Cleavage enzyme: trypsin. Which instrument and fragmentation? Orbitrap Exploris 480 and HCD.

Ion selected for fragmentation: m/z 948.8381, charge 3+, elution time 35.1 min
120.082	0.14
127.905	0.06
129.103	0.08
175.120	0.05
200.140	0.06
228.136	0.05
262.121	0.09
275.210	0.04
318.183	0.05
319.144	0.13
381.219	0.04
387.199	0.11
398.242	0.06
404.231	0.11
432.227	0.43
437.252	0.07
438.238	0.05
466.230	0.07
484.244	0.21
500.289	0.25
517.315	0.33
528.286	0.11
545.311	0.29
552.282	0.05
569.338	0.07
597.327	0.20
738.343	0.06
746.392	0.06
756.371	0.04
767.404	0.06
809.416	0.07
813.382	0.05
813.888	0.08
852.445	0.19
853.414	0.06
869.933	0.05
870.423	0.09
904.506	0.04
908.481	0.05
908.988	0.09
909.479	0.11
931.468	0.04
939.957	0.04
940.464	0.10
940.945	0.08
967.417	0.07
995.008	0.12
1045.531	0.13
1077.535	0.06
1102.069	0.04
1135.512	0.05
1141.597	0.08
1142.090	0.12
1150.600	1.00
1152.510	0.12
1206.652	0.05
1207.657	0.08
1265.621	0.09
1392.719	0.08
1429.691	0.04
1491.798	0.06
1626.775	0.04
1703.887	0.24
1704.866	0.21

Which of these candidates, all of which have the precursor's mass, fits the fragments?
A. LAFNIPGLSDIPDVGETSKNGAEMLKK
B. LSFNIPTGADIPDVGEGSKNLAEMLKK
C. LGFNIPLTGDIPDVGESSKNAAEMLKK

Option C.

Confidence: 99%
Peak identities: y(22)²⁺ = 1150.600 | b(4) = 432.227 | a(5) = 517.315 | b(5) = 545.311 | y(16) = 1703.887 | internal-PLTGD = 484.244 | internal-PLTGDI = 597.327 | y(16)²⁺ = 852.445 | immonium F = 120.082 | y(20)²⁺ = 1045.531 | internal-GFN = 319.144 | y(22)-NH3²⁺ = 1142.090 | y(19)²⁺ = 995.008 | b(5)-NH3 = 528.286 | a(4) = 404.231 | y(17)²⁺ = 908.988 | internal-FN = 262.121 | y(13) = 1392.719 | y(1)-H2O = 129.103 | y(22)-H2O²⁺ = 1141.597 | y(14) = 1491.798 | internal-NI-CO = 200.140 | y(14)²⁺ = 746.392 | internal-NI = 228.136 | b(3) = 318.183 | y(11) = 1206.652 | y(21)²⁺ = 1102.069 | y(2) = 275.210 | y(8) = 904.506